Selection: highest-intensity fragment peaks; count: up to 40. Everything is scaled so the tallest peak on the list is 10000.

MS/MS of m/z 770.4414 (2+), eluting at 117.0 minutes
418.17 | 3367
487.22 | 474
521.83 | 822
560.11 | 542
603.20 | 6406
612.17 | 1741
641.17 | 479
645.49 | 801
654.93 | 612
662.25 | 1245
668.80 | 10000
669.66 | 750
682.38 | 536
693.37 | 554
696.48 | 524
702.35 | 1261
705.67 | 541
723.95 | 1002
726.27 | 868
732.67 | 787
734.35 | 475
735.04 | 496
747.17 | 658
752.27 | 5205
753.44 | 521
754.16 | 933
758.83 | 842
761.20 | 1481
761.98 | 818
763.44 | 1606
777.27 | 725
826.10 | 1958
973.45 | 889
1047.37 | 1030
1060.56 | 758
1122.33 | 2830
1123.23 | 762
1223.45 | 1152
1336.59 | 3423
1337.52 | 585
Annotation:
  418.17 b1
  487.22 a2
  662.25 b3
  761.20 precursor-H2O++
  763.44 b4
  777.27 y7
  973.45 b6
  1060.56 b7
  1122.33 y10
  1123.23 y10 M+1
  1223.45 b8
  1336.59 b9
  1337.52 b9 M+1
Peptide matches:
1. (tmtpro)-LPFTPLSYIQG	0.99
Elemental formula: C68[13C]7H115N13[15N]2O19; Taxon: Homo sapiens; Cleavage: one end was not made by the enzyme

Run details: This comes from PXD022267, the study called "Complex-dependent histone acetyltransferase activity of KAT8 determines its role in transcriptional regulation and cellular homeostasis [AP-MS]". Biological source: Homo sapiens. The peptides result from digestion with trypsin. The mass spectrometer used was Orbitrap Fusion Lumos, with CID as the fragmentation method. Fragment tolerance: 0.5 m/z.